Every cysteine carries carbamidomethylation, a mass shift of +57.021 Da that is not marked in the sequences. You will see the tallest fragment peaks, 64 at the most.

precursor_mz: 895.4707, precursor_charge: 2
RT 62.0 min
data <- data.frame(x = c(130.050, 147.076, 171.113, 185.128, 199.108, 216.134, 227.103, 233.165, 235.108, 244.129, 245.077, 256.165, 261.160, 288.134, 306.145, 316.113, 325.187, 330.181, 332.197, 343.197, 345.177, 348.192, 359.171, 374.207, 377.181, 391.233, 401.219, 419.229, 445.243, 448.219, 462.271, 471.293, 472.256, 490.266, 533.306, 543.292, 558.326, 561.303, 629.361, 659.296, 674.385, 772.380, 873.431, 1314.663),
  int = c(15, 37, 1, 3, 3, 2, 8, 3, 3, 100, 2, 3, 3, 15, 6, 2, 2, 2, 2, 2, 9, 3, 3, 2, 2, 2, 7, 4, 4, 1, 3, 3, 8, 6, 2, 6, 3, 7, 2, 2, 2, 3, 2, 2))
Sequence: ASFLAAIDEASKQLTPQ
Posterior probability: 99%
Modifications: none
Theoretical neutral mass: 1788.9258 Da
Explained intensity: 91%
Bond coverage: 8 of 16
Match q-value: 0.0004
Protein: Apolipoprotein A-I (APOA1, A0A9L0RR06)
Position in protein: 235-251
Organism: Equus caballus
Residues whose order the peaks leave open: A1-F3, D8-L14
What each peak is:
* 147.08 = y1
* 244.13 = y2
* 345.18 = y3
* 306.15 = b3
* 419.23 = b4
* 490.27 = b5
* 561.30 = b6
* 674.39 = b7
* 130.05 = y1-17
* 227.10 = y2-17
* 288.13 = b3-18
* 401.22 = b4-18
* 472.26 = b5-18
* 543.29 = b6-18
* 1314.66 = b13-18
* 391.23 = a4
* 462.27 = a5
* 533.31 = a6
* 171.11 = internal TP-28
* 185.13 = internal LA
* 199.11 = internal TP
* 216.13 = internal SK
* 233.17 = internal FL-28
* 235.11 = internal SF
* 245.08 = internal DE
* 256.17 = internal LAA
* 261.16 = internal FL
* 316.11 = internal DEA
* 325.19 = internal QLT-18
* 330.18 = internal SFL-18
* 332.20 = internal FLA
* 343.20 = internal QLT
* 348.19 = internal SFL
* 471.29 = internal KQLT

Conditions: Biological source: Equus caballus. Synovial fluid treated with hyaluronidase, low-abundance proteins enriched with ProteoMiner beads, on-bead trypsin digestion with RapiGest; nano-LC C18 2 h gradient, Q Exactive HF positive DDA top12 HCD; Progenesis QI label-free quantification. Experimental condition: material: synovial fluid; health: osteochondrosis; extract: ProteoMiner low-abundance protein enrichment, on-bead tryptic digest. Proteolysis: trypsin.